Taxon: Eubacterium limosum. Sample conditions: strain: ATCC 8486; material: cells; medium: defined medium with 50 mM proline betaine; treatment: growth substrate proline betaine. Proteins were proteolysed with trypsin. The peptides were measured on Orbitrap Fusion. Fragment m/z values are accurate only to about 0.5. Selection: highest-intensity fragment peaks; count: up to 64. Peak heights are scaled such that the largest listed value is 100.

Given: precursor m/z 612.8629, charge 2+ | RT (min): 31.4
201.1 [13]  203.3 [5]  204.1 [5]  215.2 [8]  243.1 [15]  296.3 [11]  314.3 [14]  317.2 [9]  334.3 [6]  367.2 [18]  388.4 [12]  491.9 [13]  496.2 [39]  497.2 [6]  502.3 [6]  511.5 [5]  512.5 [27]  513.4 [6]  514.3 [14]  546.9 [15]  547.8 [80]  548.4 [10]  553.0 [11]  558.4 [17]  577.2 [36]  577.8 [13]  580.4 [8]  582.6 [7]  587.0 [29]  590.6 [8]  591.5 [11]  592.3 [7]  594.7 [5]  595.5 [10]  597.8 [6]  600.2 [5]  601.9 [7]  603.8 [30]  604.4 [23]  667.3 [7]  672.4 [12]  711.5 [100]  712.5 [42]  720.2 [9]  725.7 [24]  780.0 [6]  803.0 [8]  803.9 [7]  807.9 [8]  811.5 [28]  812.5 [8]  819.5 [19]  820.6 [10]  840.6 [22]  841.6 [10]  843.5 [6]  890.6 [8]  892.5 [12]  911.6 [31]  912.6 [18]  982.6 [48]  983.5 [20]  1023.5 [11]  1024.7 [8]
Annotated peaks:
317.2	y(3)
388.4	y(4)
711.5	y(7)
840.6	y(8)
911.6	y(9)
1024.7	y(10)
548.4	y(11)²⁺
201.1	b(2)
314.3	b(3)
514.3	b(5)
296.3	b(3)-H2O
367.2	b(4)-H2O
496.2	b(5)-H2O
819.5	b(8)-H2O
890.6	b(9)-H2O
603.8	prec-H2O²⁺
497.2	b(5)-H2O isotope
712.5	y(7) isotope
820.6	b(8)-H2O isotope
841.6	y(8) isotope
912.6	y(9) isotope
Candidate peptides:
1. EAIAEPLLALGK [0.99]
Mods: none
Formula: C56H97N13O17
Precursor mass error: -1.1 ppm
Matched intensity: 42%
Backbone bonds with an ion: 7 of 11
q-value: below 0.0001
Precursor neutral mass: 1223.711 Da